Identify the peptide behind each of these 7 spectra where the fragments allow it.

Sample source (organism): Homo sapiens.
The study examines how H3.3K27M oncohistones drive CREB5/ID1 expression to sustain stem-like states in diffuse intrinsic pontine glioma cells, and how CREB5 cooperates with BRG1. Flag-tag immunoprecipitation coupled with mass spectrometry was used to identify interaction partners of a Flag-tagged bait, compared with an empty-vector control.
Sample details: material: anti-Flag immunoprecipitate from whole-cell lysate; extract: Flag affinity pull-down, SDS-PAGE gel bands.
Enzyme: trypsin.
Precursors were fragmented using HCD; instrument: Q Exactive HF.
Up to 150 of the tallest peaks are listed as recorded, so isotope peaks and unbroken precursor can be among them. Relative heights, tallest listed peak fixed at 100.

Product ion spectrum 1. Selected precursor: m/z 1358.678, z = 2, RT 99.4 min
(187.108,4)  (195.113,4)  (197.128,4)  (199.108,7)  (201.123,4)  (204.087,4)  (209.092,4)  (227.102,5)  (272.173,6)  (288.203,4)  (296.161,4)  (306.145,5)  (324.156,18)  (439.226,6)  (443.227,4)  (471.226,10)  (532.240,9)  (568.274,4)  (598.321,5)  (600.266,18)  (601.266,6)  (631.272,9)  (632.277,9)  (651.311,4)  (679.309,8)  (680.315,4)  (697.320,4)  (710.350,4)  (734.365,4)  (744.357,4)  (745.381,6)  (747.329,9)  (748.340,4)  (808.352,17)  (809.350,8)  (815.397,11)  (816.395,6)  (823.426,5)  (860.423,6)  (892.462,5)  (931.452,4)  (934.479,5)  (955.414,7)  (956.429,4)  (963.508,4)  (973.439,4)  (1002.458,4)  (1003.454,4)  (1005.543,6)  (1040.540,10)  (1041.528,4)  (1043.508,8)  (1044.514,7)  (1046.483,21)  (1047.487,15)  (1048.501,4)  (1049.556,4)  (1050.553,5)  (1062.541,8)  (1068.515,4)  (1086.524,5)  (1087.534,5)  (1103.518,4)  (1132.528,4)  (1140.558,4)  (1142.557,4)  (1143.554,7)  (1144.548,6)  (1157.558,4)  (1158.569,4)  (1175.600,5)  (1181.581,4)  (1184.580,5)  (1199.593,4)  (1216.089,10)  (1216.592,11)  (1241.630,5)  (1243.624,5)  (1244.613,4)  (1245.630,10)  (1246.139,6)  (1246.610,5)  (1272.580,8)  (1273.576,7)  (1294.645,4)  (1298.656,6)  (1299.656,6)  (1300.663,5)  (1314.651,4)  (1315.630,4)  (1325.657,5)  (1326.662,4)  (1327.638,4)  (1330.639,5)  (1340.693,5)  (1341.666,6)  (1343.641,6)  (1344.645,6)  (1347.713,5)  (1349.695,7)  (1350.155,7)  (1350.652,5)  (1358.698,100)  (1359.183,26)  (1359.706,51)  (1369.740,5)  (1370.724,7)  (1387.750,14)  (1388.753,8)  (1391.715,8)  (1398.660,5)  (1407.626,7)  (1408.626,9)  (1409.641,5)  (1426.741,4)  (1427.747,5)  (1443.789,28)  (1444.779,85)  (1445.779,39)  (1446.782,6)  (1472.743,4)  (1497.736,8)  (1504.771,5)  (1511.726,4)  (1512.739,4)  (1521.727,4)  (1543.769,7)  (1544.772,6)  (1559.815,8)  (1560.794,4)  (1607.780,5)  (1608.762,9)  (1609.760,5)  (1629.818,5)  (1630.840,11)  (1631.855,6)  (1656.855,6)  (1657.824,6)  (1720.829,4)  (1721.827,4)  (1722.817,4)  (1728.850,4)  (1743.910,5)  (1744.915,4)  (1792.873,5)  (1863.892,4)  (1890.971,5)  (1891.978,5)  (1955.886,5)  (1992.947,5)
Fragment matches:
- y7, 892.462
- y8, 963.508
- y9, 1050.553
- y12, 1347.713
- y13, 1444.779
- y14, 1559.815
- y15, 1630.840
- y16, 1743.910
- y17, 1890.971
- y22^2, 1245.630
- b2, 227.102
- b3, 324.156
- b6, 697.320
- b8, 973.439
- b9, 1086.524
- b10, 1157.558
- b11, 1272.580
- y13-18, 1426.741
- y13-17, 1427.747
- b2-18, 209.092
- b3-18, 306.145
- b5-18, 532.240
- b6-18, 679.309
- b7-18, 808.352
- b8-18, 955.414
- b9-18, 1068.515
- a2, 199.108
- a3, 296.161
- precursor-18^2, 1349.695
- precursor-17^2, 1350.155
- int(PPEF), 471.226
- int(PPPEF), 568.274
- int(PPEFE), 600.266
- int(PPEFE) iso1, 601.266
- b6-18 iso1, 680.315
- b7-18 iso1, 809.350
- b9 iso1, 1087.534
- b10 iso1, 1158.569
- y22^2 iso1, 1246.139
- b11 iso1, 1273.576
- precursor-17^2 iso1, 1350.652
- y13 iso1, 1445.779
- y13 iso2, 1446.782
- y15 iso1, 1631.855
- y16 iso1, 1744.915
- y17 iso1, 1891.978
Assignment: EPPPEFEFIADPPSISAFDLD[Carbamidomethyl]VVK
Reliability: doubtful
Not ruled out: EPPPEFEFIADPPSISAFD[Carbamidomethyl]LDVVK - doubtful; EPPPEFEFIADPPSISAFDLDVVK[Carbamidomethyl] - doubtful
These differ only in where the modification sits.

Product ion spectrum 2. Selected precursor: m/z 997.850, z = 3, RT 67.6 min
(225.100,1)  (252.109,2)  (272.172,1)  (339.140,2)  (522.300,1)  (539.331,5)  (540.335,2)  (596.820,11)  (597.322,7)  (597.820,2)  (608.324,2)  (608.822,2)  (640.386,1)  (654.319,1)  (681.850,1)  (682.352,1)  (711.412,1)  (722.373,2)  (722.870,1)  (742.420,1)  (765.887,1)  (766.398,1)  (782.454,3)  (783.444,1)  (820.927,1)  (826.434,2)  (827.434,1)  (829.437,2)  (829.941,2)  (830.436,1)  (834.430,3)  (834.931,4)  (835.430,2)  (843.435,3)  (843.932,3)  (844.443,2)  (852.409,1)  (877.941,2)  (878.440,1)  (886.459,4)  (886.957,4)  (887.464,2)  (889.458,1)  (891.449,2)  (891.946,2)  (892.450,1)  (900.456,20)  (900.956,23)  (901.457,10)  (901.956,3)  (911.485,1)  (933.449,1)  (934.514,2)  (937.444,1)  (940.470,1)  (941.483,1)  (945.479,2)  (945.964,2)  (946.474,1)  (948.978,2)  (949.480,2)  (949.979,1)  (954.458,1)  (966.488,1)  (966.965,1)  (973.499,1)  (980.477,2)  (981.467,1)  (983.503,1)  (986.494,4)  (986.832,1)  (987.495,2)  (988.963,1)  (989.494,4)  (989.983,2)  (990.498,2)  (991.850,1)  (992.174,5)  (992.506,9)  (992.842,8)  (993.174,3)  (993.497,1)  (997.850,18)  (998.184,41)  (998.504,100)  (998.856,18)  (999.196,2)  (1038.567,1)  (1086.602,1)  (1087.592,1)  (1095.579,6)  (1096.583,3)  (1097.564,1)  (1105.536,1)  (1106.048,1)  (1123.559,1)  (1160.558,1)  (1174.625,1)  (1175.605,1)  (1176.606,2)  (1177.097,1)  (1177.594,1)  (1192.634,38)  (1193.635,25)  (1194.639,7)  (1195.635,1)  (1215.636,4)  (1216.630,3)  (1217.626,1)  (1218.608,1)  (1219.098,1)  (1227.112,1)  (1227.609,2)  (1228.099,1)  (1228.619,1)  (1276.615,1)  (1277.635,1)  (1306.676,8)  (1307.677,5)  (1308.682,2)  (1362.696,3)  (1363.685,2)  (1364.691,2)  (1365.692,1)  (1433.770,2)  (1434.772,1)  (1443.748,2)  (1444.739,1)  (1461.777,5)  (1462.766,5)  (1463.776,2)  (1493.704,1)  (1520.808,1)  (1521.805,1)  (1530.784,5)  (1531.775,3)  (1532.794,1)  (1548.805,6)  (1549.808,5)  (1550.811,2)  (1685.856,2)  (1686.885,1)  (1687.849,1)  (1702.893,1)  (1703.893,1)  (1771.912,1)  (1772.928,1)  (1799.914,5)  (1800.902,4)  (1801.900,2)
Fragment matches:
- y5, 539.331
- y6, 640.386
- y7, 711.412
- y8, 782.454
- y9, 911.485
- y11, 1095.579
- y12, 1192.634
- y12^2, 596.820
- y13, 1306.676
- y14, 1443.748
- y14^2, 722.373
- y15, 1530.784
- y15^2, 765.887
- b8, 742.420
- b9, 829.437
- b11, 973.499
- b12, 1086.602
- b13, 1215.636
- b13^2, 608.324
- b14, 1362.696
- b14^2, 681.850
- b15, 1461.777
- b16, 1548.805
- b17, 1685.856
- b17^2, 843.435
- b18, 1799.914
- b18^2, 900.456
- b19^2, 948.978
- b22^2, 1105.536
- b24^2, 1176.606
- b25^2, 1227.112
- y5-17, 522.300
- y12-18, 1174.625
- y12-17, 1175.605
- b16-17^2, 766.398
- b17-18^2, 834.430
- b17-17^2, 834.931
- b18-18^2, 891.449
- b19-17^2, 940.470
- b25-17^2, 1218.608
- a15, 1433.770
- a16, 1520.808
- a18, 1771.912
- precursor-17^3, 992.174
- precursor^3, 997.850
- int(SH), 225.100
- int(HN), 252.109
- int(SHN), 339.140
- y5 iso1, 540.335
- y12^2 iso1, 597.322
- y12^2 iso2, 597.820
- b13^2 iso1, 608.822
- b14^2 iso1, 682.352
- y14^2 iso1, 722.870
- b9 iso1, 830.436
- b17-17^2 iso1, 835.430
- b17^2 iso1, 843.932
- b18-18^2 iso1, 891.946
- b18-18^2 iso2, 892.450
- b18^2 iso1, 900.956
- b18^2 iso2, 901.457
- b18^2 iso3, 901.956
- b19^2 iso1, 949.480
- b19^2 iso2, 949.979
- precursor-17^3 iso1, 992.506
- precursor-17^3 iso2, 992.842
- precursor-17^3 iso3, 993.174
- precursor^3 iso1, 998.184
- y11 iso1, 1096.583
- b22^2 iso1, 1106.048
- y12 iso1, 1193.635
- y12 iso2, 1194.639
- y12 iso3, 1195.635
- b13 iso1, 1216.630
- b13 iso2, 1217.626
- b25^2 iso1, 1227.609
- y13 iso1, 1307.677
- y13 iso2, 1308.682
- a15 iso1, 1434.772
- y14 iso1, 1444.739
- a16 iso1, 1521.805
- y15 iso1, 1531.775
- b16 iso1, 1549.808
- b16 iso2, 1550.811
- a18 iso1, 1772.928
Assignment: VSAGR[Methyl]GSISSGLEFVSHNPPSEAATPPVAR
Reliability: tentative

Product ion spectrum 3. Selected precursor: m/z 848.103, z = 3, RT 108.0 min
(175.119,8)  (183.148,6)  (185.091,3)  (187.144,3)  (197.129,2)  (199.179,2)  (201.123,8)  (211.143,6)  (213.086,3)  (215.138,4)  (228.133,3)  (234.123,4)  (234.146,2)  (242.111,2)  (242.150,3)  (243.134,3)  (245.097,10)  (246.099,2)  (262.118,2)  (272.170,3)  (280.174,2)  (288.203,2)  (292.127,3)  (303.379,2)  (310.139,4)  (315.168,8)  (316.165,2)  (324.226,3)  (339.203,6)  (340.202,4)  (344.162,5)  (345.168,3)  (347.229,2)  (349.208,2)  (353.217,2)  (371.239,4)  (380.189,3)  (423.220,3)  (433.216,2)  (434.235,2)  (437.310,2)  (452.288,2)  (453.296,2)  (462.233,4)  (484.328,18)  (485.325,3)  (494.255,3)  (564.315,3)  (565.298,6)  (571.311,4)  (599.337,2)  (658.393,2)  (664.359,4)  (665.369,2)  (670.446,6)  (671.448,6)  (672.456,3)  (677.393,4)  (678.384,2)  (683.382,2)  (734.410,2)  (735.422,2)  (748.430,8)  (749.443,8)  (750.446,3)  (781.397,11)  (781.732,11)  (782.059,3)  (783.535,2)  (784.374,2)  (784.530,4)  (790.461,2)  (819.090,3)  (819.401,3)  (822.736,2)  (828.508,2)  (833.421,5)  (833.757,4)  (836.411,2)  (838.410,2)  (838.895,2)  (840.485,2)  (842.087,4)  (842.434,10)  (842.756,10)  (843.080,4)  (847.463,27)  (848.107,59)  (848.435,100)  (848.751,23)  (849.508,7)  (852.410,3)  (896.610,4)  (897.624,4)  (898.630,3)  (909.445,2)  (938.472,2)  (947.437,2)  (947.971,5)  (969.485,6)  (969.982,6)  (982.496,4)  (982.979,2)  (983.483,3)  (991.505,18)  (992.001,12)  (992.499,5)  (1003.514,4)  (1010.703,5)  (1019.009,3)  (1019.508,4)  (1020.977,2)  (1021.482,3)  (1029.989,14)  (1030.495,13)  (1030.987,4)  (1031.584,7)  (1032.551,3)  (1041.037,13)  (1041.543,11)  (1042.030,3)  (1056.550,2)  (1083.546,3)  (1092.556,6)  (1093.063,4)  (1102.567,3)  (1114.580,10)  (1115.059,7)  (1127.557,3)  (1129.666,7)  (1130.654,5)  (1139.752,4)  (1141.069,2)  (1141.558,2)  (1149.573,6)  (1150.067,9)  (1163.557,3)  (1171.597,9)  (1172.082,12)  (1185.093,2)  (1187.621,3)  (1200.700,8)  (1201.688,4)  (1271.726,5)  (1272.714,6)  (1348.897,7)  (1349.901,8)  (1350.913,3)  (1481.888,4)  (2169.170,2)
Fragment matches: no ion series assigned
Assignment: no reliable match

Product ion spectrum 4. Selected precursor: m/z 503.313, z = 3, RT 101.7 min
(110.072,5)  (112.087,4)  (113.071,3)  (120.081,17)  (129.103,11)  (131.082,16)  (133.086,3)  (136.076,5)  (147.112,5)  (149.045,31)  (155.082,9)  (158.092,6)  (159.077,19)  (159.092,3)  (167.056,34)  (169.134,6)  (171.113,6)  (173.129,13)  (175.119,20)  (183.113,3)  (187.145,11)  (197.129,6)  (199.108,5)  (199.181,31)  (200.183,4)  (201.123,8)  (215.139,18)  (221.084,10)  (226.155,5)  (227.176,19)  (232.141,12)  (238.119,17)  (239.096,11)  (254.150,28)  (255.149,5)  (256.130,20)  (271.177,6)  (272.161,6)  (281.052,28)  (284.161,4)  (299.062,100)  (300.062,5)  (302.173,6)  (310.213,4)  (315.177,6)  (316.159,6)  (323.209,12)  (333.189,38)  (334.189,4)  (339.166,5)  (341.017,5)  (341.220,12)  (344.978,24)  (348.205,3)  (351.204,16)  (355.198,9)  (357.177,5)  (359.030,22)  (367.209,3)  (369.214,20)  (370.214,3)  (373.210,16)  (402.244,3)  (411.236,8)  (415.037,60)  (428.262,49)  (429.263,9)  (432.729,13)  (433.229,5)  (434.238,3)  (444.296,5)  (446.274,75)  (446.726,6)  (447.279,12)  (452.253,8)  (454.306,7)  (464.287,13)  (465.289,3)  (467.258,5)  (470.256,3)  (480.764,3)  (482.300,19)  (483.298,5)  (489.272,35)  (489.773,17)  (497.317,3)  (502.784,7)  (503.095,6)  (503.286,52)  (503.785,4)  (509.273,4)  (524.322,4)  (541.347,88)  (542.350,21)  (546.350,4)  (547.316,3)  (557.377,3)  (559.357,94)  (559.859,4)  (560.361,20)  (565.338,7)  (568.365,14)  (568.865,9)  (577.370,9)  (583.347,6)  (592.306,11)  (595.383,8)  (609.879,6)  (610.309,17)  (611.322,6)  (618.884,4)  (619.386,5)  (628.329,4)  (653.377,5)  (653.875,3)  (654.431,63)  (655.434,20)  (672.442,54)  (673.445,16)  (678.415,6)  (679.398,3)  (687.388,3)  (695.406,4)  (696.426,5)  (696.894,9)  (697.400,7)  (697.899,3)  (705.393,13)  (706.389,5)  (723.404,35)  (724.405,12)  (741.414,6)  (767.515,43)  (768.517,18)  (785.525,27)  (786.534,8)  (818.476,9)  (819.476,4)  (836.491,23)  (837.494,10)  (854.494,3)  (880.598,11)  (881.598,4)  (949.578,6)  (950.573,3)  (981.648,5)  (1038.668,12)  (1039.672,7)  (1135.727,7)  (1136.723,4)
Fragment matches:
- y1, 175.119
- y2, 232.141
- y3, 333.189
- y4, 446.274
- y5, 559.357
- y6, 672.442
- y7, 785.525
- y9, 981.648
- y10, 1038.668
- y11, 1135.727
- y11^2, 568.365
- y12^2, 618.884
- b2, 159.077
- b3, 272.161
- b4, 373.210
- b8, 723.404
- b9, 836.491
- b10, 949.578
- y1-17, 158.092
- y3-18, 315.177
- y3-17, 316.159
- y4-18, 428.262
- y5-18, 541.347
- y5-18^2, 271.177
- y6-18, 654.431
- y7-18, 767.515
- y8-18, 880.598
- y12-18^2, 609.879
- b3-18, 254.150
- b4-18, 355.198
- b5-18, 452.253
- b6-18, 509.273
- b7-18, 592.306
- b8-18, 705.393
- b9-18, 818.476
- a2, 131.082
- a8, 695.406
- int(PG), 155.082
- int(T[Dehydrated]I-28), 169.134
- int(TP-28), 171.113
- int(SI-28), 173.129
- int(SI-18), 183.113
- int(IT-28), 187.145
- int(T[Dehydrated]I), 197.129
- int(TP), 199.108
- int(IL-28), 199.181
- int(SI), 201.123
- int(IT), 215.139
- int(IL), 227.176
- int(PGT[Dehydrated]), 238.119
- int(TPG), 256.130
- int(SIT-18), 284.161
- int(SIT), 302.173
- int(T[Dehydrated]IL), 310.213
- int(TPGT[Dehydrated]), 339.166
- int(PGT[Dehydrated]I), 351.204
- int(ITPG), 369.214
- int(PGT[Dehydrated]IL), 464.287
- int(PGT[Dehydrated]ILI), 577.370
- imm(R-17), 112.087
- int(IL-28) iso1, 200.183
- y3 iso1, 334.189
- int(ITPG) iso1, 370.214
- y4-18 iso1, 429.263
- y4 iso1, 447.279
- int(PGT[Dehydrated]IL) iso1, 465.289
- y5-18 iso1, 542.350
- y5 iso1, 560.361
- y11^2 iso1, 568.865
- y12^2 iso1, 619.386
- y6-18 iso1, 655.434
- y6 iso1, 673.445
- b8 iso1, 724.405
- y7-18 iso1, 768.517
- y7 iso1, 786.534
- b9-18 iso1, 819.476
- b9 iso1, 837.494
- y8-18 iso1, 881.598
- b10 iso1, 950.573
- y10 iso1, 1039.672
- y11 iso1, 1136.723
Assignment: ASITPGT[Dehydrated]ILIILTGR
Reliability: tentative

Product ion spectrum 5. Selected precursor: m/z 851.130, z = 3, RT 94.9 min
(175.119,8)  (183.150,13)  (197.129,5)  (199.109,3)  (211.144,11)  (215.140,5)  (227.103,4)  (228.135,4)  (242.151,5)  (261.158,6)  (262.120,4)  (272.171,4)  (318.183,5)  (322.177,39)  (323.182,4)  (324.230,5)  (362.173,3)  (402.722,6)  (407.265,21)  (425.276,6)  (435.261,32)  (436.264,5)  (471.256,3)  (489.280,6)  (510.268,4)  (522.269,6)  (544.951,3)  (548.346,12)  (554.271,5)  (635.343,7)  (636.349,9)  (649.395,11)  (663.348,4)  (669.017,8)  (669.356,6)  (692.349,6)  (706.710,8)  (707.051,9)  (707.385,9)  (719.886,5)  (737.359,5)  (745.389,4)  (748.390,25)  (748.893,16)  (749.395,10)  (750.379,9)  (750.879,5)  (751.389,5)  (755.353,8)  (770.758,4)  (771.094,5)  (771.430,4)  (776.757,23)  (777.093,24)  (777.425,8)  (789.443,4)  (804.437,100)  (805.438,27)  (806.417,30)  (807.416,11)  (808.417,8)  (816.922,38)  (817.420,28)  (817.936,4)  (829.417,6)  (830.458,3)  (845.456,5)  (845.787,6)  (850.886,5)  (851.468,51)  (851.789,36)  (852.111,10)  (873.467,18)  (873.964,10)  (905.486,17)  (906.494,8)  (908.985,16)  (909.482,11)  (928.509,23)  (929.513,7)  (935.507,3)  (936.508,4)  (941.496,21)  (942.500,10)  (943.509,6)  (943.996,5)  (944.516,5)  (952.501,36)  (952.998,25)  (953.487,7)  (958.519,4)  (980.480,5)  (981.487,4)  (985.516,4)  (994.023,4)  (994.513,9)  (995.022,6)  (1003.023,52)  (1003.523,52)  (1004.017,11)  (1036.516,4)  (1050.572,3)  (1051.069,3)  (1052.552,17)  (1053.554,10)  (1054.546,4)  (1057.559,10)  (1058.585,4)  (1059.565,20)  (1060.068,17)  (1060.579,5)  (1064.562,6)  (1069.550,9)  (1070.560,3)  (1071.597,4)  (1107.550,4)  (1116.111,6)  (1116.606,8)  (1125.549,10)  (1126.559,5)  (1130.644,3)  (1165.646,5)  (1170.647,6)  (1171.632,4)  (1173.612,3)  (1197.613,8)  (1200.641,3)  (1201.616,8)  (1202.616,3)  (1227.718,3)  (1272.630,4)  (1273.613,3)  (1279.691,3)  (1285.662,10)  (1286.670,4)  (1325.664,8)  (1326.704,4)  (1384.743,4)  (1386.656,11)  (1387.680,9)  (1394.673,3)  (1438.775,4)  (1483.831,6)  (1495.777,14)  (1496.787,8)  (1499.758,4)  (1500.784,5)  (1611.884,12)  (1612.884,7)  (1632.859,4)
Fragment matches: no ion series assigned
Assignment: none found

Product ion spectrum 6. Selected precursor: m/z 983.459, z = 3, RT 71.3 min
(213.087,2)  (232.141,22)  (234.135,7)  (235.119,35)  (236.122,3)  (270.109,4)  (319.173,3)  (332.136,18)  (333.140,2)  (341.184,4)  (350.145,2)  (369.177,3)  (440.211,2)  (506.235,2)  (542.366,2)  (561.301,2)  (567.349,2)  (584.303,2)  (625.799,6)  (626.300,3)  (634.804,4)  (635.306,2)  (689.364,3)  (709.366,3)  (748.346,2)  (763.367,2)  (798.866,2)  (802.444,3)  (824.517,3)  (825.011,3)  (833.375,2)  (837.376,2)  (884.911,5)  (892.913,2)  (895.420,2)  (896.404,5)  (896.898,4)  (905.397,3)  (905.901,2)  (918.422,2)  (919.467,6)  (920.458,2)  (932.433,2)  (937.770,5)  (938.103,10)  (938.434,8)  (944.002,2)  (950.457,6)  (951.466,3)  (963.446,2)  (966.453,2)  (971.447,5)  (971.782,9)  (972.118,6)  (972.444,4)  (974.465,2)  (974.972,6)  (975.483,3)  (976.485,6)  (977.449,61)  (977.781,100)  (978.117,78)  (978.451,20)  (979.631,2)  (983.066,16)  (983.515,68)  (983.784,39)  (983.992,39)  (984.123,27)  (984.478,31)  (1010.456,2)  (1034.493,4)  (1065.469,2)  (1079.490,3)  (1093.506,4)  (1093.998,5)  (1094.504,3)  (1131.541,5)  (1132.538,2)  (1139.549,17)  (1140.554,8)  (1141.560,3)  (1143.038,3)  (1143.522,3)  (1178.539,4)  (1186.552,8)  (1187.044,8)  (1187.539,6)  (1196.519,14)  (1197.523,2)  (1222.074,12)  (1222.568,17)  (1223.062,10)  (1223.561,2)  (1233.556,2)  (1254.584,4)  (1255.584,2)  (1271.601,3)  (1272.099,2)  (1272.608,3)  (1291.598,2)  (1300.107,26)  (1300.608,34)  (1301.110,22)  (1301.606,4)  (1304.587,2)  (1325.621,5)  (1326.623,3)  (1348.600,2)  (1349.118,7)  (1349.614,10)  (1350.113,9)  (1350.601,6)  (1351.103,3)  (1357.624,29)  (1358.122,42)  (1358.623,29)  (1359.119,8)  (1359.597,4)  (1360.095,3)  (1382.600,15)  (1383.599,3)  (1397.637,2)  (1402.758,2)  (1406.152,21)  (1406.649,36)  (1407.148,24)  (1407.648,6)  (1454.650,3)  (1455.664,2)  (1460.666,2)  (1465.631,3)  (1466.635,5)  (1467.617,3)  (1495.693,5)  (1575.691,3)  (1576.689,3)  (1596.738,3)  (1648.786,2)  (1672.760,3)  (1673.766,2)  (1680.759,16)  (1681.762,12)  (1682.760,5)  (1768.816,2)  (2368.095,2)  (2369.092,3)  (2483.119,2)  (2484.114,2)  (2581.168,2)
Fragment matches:
- y2, 232.141
- y5, 561.301
- y6, 689.364
- y7, 802.444
- y8, 976.485
- y9, 1139.549
- y10, 1254.584
- y11, 1325.621
- y12, 1454.650
- y14, 1680.759
- y18^2, 1093.506
- y19^2, 1143.038
- y20^2, 1186.552
- y21^2, 1222.074
- y22^2, 1271.601
- y23^2, 1300.107
- y24^2, 1357.624
- y25^2, 1406.152
- y25^3, 937.770
- b2, 235.119
- b3, 350.145
- b5, 506.235
- b8, 763.367
- b12^2, 634.804
- b17^2, 905.397
- y23-17^2, 1291.598
- y24-18^2, 1348.600
- y24-17^2, 1349.118
- y25-17^2, 1397.637
- b3-18, 332.136
- b12-18^2, 625.799
- b17-18^2, 896.404
- b19-17^2, 1065.469
- precursor-18^3, 977.449
- int(PD), 213.087
- int(PDG), 270.109
- int(PDGV), 369.177
- b2 iso1, 236.122
- b3-18 iso1, 333.140
- b12-18^2 iso1, 626.300
- b12^2 iso1, 635.306
- b17-18^2 iso1, 896.898
- b17^2 iso1, 905.901
- y25^3 iso1, 938.103
- y25^3 iso2, 938.434
- precursor-18^3 iso1, 977.781
- precursor-18^3 iso2, 978.117
- precursor-18^3 iso3, 978.451
- y9 iso1, 1140.554
- y9 iso2, 1141.560
- y20^2 iso1, 1187.044
- y20^2 iso2, 1187.539
- y21^2 iso1, 1222.568
- y21^2 iso2, 1223.062
- y21^2 iso3, 1223.561
- y10 iso1, 1255.584
- y22^2 iso1, 1272.099
- y22^2 iso2, 1272.608
- y23^2 iso1, 1300.608
- y23^2 iso2, 1301.110
- y23^2 iso3, 1301.606
- y11 iso1, 1326.623
- y24-17^2 iso1, 1349.614
- y24-17^2 iso2, 1350.113
- y24^2 iso1, 1358.122
- y24^2 iso2, 1358.623
- y24^2 iso3, 1359.119
- y25^2 iso1, 1406.649
- y25^2 iso2, 1407.148
- y25^2 iso3, 1407.648
- y12 iso1, 1455.664
- y14 iso1, 1681.762
- y14 iso2, 1682.760
Assignment: HPDGVASVSFRDPEEADYC[Propionamide]IQTLDGR
Reliability: fairly confident
Modified residues: propionamide on C19; Monoisotopic mass: 2947.3406 Da; Species: Homo sapiens; Stretches of unproven order: S9-D12, P13-E14, T22-D24, G25-R26

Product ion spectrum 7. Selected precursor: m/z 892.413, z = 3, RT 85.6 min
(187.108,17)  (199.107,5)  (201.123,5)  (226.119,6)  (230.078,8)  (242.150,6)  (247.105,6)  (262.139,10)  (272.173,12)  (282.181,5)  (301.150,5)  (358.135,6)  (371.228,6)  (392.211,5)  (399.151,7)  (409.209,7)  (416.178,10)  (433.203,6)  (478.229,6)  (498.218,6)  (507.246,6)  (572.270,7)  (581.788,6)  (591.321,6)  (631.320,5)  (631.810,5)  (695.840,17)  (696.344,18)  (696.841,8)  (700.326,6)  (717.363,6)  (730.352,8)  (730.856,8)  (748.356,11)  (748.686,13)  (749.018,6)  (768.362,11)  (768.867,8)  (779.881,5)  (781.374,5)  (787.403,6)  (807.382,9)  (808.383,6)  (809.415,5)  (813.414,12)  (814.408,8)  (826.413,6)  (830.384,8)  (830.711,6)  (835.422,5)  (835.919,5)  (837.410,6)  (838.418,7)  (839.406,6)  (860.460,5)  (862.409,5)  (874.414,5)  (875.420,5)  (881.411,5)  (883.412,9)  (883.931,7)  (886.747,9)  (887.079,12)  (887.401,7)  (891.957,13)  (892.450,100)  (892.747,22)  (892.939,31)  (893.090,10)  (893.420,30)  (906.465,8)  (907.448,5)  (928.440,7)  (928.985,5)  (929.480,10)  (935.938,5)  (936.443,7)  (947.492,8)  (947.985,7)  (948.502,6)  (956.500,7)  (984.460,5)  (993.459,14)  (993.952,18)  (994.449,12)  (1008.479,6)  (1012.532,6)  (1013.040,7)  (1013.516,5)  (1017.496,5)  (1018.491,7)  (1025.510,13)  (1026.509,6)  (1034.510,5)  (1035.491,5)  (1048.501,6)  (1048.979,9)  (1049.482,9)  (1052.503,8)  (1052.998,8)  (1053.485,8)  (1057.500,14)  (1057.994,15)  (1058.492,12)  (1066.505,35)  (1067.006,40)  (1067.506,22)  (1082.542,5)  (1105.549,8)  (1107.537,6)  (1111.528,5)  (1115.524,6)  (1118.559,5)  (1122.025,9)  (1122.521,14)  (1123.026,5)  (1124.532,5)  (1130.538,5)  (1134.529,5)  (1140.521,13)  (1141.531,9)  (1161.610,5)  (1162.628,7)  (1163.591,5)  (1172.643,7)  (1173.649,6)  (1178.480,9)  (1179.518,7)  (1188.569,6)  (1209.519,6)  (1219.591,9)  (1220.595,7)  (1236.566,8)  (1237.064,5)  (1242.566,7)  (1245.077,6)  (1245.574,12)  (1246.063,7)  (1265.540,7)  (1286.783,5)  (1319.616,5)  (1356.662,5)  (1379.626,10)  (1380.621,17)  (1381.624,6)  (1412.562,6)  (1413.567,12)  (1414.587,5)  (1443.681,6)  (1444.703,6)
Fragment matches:
- y2, 262.139
- y3, 409.209
- y4, 572.270
- y5, 700.326
- y6, 813.414
- y7, 928.440
- y9, 1178.480
- y18^2, 1066.505
- y19^2, 1130.538
- y21^2, 1245.077
- y21^3, 830.384
- b2, 187.108
- b3, 301.150
- b4, 416.178
- b16^2, 874.414
- b19^2, 1052.503
- y18-18^2, 1057.500
- y19-17^2, 1122.025
- y20-17^2, 1179.518
- y21-17^2, 1236.566
- b4-17, 399.151
- precursor-17^3, 886.747
- int(NDQ), 358.135
- precursor-17^3 iso1, 887.079
- b19^2 iso1, 1052.998
- y18-18^2 iso1, 1057.994
- y18-18^2 iso2, 1058.492
- y18^2 iso1, 1067.006
- y18^2 iso2, 1067.506
- y19-17^2 iso1, 1122.521
- y19-17^2 iso2, 1123.026
- y21-17^2 iso1, 1237.064
- y21^2 iso1, 1245.574
Assignment: SVNDQPSGNLPFLKPDDIQYFDK with a calcium ion in place of two protons (+37.947 Da); the site is not settled
Reliability: tentative